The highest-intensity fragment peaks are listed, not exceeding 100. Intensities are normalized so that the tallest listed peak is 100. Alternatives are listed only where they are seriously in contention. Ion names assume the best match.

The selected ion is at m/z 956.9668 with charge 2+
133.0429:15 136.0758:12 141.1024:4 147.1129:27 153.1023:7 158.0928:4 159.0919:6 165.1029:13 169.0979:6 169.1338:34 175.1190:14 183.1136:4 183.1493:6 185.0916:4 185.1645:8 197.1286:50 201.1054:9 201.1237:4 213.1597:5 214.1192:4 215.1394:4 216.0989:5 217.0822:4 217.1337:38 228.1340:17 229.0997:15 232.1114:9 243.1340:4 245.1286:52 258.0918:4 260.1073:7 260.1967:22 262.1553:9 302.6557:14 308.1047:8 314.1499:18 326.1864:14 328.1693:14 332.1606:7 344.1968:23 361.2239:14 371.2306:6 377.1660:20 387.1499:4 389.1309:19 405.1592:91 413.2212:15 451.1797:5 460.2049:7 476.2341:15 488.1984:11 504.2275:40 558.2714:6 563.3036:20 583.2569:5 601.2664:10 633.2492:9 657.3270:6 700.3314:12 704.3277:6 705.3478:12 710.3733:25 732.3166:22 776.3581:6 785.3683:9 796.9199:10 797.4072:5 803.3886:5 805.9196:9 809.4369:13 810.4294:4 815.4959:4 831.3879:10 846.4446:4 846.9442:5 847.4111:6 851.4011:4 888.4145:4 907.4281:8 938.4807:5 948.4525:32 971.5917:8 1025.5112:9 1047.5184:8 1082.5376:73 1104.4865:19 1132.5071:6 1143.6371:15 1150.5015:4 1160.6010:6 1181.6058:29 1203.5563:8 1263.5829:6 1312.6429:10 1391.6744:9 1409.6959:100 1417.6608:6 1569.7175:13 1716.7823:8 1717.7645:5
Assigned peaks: 133.0429 immonium C(cam), 147.1129 y1, 169.1338 a2, 197.1286 b2, 201.1054 internal PM-CO, 215.1394 internal EI-CO, 217.0822 internal SE, 217.1337 internal PF-CO, 229.0997 internal PM, 243.1340 internal EI, 245.1286 internal PF, 258.0918 internal C(cam)P, 260.1967 y2, 308.1047 internal FC(cam), 326.1864 b3-H2O, 328.1693 internal PMV, 344.1968 b3, 371.2306 y3-H2O, 389.1309 internal C(cam)PM, 405.1592 internal PFC(cam), 451.1797 internal FSSE, 476.2341 a4, 488.1984 internal C(cam)PMV, 504.2275 b4, 563.3036 y5, 601.2664 internal PMVGSE, 633.2492 internal PFC(cam)PM, 704.3277 a6, 705.3478 y13 2+, 710.3733 y6, 732.3166 b6, 776.3581 y14-H2O 2+, 785.3683 y14 2+, 803.3886 a7, 809.4369 y7, 831.3879 b7, 888.4145 b8, 907.4281 y16 2+, 938.4807 y8, 948.4525 prec-NH3 2+, 1025.5112 y9, 1082.5376 y10, 1104.4865 b10, 1181.6058 y11, 1203.5563 b11, 1312.6429 y12, 1391.6744 y13-H2O, 1409.6959 y13, 1569.7175 y14, 1716.7823 y15
Proposed peptides:
* VPFC(cam)PMVGSEVFSSEIK: 0.99
PTMs: carbamidomethylation on C4
Precursor mass error: +4.2 ppm
Explained intensity: 72%
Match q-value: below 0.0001
Species: Echinococcus multilocularis
Measured neutral mass: 1911.919 Da

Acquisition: organism=Echinococcus multilocularis. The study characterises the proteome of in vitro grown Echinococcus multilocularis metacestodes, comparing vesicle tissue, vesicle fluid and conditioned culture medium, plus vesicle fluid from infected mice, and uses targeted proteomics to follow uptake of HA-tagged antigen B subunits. The proteins had been digested by trypsin. Fragment ions were generated by HCD.